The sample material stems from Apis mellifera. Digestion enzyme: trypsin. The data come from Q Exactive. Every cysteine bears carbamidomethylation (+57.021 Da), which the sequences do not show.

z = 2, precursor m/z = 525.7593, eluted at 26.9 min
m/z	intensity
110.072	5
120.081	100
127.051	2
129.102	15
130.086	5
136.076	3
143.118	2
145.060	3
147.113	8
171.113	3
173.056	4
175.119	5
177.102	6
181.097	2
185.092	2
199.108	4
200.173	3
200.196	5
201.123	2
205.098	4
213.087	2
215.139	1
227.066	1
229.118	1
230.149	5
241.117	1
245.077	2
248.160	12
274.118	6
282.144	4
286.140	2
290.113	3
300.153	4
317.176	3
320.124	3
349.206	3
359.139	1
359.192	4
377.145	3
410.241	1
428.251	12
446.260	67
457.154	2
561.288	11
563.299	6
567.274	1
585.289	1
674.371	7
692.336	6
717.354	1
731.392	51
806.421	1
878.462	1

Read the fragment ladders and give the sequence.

Since the precursor at m/z 525.7593 has charge 2+, its neutral mass is 1049.504 Da.

Beginning at water plus a proton (19.018), read the y ions from the C-terminus:
y1 147.113: +128.095 = K
y2 248.160: +101.047 = T
y3 349.206: +101.046 = T
y4 446.260: +97.054 = P
y5 561.288: +115.028 = D
y6 674.371: +113.083 = L/I
y7 731.392: +57.021 = G
y8 878.462: +147.070 = F
Whole peptide (MH+) minus the last y ion: 172.05 = a gap that may be D + G (this step gives no order)

b series, read from the N-terminus, beginning at a proton (1.007):
b2 173.056: +172.049 = a gap that may be D + G (this step gives no order)
b3 320.124: +147.068 = F
b4 377.145: +57.021 = G

Sequence with mass gaps: [172.049]FGLDPTTK. L = Leu or Ile.

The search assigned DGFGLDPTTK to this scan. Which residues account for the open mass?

172.049: DG, 172.048 by calculation
Total: 1049.503 Da calculated, 1049.504 Da from the precursor.

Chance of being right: 99%
Annotation: immonium F = 120.081, y1-H2O = 129.102, y1-NH3 = 130.086, int(GL-CO) = 143.118, a2 = 145.060, y1 = 147.113, int(GL) = 171.113, b2 = 173.056, int(GF-CO) = 177.102, int(PT-H2O) = 181.097, int(DP-CO) = 185.092, int(PT) = 199.108, int(LD-CO) = 201.123, int(GF) = 205.098, int(DP) = 213.087, int(LD) = 229.118, y2-H2O = 230.149, y2 = 248.160, int(PTT-H2O) = 282.144, int(GLD) = 286.140, int(PTT) = 300.153, b3 = 320.124, y3 = 349.206, b4 = 377.145, y4-H2O = 428.251, y4 = 446.260, y5 = 561.288, y6 = 674.371, y7 = 731.392, y8 = 878.462